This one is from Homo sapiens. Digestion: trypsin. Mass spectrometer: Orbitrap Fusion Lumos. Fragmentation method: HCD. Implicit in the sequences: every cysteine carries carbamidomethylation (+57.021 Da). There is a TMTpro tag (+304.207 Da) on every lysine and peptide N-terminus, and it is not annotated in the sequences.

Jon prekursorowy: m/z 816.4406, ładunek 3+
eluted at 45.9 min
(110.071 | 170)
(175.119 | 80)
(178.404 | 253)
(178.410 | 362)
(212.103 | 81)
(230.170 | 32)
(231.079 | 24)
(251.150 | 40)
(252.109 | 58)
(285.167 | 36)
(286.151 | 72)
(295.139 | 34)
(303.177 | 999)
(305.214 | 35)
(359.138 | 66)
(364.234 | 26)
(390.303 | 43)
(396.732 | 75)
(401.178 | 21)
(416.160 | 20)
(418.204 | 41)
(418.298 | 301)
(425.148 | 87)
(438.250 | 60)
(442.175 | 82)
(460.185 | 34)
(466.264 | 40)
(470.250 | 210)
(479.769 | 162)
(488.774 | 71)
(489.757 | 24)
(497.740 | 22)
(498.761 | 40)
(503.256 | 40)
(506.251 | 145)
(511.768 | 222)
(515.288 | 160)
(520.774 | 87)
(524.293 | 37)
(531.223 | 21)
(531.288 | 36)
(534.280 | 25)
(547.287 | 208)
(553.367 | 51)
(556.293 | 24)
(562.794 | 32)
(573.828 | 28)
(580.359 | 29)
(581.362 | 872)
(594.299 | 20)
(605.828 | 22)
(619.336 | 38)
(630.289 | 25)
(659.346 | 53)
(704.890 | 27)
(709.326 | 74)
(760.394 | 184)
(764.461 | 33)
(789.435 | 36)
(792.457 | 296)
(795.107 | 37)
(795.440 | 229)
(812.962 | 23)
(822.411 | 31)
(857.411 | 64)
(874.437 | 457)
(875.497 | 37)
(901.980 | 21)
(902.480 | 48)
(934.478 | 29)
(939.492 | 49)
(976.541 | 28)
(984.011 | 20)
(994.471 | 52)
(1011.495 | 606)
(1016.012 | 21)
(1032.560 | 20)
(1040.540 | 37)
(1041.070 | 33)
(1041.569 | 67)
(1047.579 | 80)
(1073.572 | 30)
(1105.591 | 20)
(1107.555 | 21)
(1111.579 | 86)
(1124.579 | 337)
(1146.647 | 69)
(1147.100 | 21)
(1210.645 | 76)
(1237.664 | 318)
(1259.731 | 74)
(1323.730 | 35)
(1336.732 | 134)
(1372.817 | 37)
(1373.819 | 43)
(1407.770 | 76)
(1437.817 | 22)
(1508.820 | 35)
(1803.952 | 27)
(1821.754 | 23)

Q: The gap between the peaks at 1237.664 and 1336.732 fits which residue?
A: Between the peaks lies a gap of 99.068, matching valine (V), for which the residue mass is 99.068.

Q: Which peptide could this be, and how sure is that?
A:
  LYPNM(ox)TAVLLHNTQLDQR | 99%

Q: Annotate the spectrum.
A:
| m/z | ion |
|---|---|
| 175.119 | y1 +R |
| 303.177 | y2 +Q |
| 418.204 | y3 +D |
| 531.288 | y4 +L |
| 659.346 | y5 +Q |
| 760.394 | y6 +T |
| 874.437 | y7 +N |
| 1011.495 | y8 +H |
| 506.251 | y8^2 |
| 1124.579 | y9 +L |
| 562.794 | y9^2 |
| 1237.664 | y10 +L |
| 619.336 | y10^2 |
| 1336.732 | y11 +V |
| 1407.770 | y12 +A |
| 1508.820 | y13 +T |
| 418.298 | b1 +L |
| 581.362 | b2 +Y |
| 792.457 | b4 +PN |
| 939.492 | b5 +M(ox) |
| 1040.540 | b6 +T |
| 1111.579 | b7 +A |
| 1210.645 | b8 +V |
| 1323.730 | b9 +L |
| 285.167 | y2-18 |
| 286.151 | y2-17 |
| 401.178 | y3-17 |
| 857.411 | y7-17 |
| 994.471 | y8-17 |
| 497.740 | y8-17^2 |
| 1107.555 | y9-17 |
| 875.497 | b5-64 |
| 976.541 | b6-64 |
| 1047.579 | b7-64 |
| 1146.647 | b8-64 |
| 1259.731 | b9-64 |
| 1372.817 | b10-64 |
| 390.303 | a1 |
| 553.367 | a2 |
| 764.461 | a4 |
| 795.107 | precursor-64^3 |
| 212.103 | internal PN |
| 251.150 | internal LH |
| 252.109 | internal HN |
| 359.138 | internal PNM(ox) |
| 364.234 | internal LLH |
| 460.185 | internal PNM(ox)T |
| 531.223 | internal PNM(ox)TA |
| 630.289 | internal PNM(ox)TAV |
| 110.071 | imm(H) |
| 305.214 | intact tag |
| 1373.819 | b10-64 M+1 |

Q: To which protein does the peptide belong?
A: Polyribonucleotide nucleotidyltransferase 1, mitochondrial (PNPT1, Q8TCS8), residues 698 to 715.

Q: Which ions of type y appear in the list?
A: y1, y2, y3, y4, y5, y6, y7, y8, y9, y10, y11, y12 and y13.

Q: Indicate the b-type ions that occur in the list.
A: b1, b2, b4, b5, b6, b7, b8 and b9.

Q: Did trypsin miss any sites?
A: No site was missed.